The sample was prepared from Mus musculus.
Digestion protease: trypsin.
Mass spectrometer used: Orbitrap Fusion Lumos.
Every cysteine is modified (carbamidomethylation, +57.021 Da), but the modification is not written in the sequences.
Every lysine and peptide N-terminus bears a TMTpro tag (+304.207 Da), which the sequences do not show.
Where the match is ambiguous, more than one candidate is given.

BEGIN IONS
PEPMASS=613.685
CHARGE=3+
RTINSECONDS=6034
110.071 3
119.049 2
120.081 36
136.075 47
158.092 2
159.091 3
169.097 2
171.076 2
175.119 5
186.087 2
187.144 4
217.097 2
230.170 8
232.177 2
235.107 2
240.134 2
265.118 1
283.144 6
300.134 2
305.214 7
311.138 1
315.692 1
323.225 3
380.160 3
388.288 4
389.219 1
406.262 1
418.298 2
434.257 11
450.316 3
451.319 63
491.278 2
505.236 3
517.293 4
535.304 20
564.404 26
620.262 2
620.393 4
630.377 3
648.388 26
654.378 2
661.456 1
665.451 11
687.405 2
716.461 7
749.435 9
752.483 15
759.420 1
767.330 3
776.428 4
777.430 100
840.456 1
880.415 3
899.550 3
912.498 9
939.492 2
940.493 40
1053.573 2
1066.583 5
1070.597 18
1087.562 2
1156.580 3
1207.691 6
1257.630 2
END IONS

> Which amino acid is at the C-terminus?
That is lysine (K).

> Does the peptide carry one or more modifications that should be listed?
No modification to report.

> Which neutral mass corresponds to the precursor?
M = (m/z − 1.00728) × 3 = 1838.033 Da.

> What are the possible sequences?
  ETLEYFSTLK [99%]

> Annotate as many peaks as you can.
777.430	b4
451.319	y1
136.075	Imm-Y
940.493	b5
120.081	Imm-F
648.388	b3
564.404	y2
535.304	b2
752.483	y4
665.451	y3
434.257	b1
912.498	a5
749.435	a4
305.214	whole tag
283.144	internal YF-CO
620.393	a3
517.293	b2-H2O
630.377	b3-H2O
1156.580	b7-H2O
899.550	y5
1087.562	b6
217.097	internal FS-H2O
1257.630	b8-H2O
235.107	internal FS
406.262	a1
311.138	internal YF
759.420	b4-H2O

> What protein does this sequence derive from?
Geranylgeranyl transferase type-2 subunit alpha (Rabggta, Q9JHK4), residues 403 to 412.

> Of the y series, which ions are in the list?
y1, y2, y3, y4 and y5.

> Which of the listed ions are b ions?
b1, b2, b3, b4, b5 and b6.